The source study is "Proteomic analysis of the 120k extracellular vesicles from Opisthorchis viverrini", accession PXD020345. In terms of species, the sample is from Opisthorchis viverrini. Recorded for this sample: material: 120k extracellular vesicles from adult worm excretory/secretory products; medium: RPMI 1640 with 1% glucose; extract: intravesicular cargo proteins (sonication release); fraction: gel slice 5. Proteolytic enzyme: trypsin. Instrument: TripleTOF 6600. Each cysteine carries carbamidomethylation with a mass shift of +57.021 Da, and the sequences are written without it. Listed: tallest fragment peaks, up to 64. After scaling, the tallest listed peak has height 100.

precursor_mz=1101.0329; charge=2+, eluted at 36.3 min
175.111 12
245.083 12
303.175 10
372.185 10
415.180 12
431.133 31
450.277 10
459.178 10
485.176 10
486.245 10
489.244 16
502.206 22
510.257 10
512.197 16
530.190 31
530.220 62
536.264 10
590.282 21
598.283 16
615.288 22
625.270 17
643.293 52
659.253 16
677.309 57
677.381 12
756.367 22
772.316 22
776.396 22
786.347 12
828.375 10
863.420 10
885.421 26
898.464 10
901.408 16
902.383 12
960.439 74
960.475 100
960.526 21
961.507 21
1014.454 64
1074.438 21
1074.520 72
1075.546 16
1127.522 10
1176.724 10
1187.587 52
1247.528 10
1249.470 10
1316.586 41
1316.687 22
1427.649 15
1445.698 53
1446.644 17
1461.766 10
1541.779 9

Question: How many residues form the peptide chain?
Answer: Residue count: 20.

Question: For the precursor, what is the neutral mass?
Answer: 2200.051 Da, i.e. (m/z − 1.00728) × 2.

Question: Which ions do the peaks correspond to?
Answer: 303.18 y2 +QR | 489.24 y4 +GE | 590.28 y5 +T | 677.31 y6 +S | 776.40 y7 +V | 863.42 y8 +S | 960.48 y9 +P | 1074.52 y10 +N | 1187.59 y11 +L | 1316.69 y12 +E | 1445.70 y13 +E | 245.08 b2 +DE | 459.18 b4 +VD | 530.22 b5 +A | 643.29 b6 +I | 756.37 b7 +L | 885.42 b8 +E | 1014.45 b9 +E | 1127.52 b10 +L | 415.18 y3-NH3 | 1427.65 y13-H2O | 1541.78 y14-NH3 | 512.20 b5-H2O | 625.27 b6-H2O

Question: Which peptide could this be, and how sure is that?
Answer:
* DEVDAILEELNPSVSTGEQR - 99%

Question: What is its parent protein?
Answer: Globin domain-containing protein (T265_03867, A0A075AHB1), residues 7 to 26 (other genes whose proteins hold it: 1).

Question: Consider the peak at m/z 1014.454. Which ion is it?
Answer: m/z 1014.454 is b9: the first 9 residues (DEVDAILEE), charge 1+.

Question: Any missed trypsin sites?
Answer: No missed cleavages.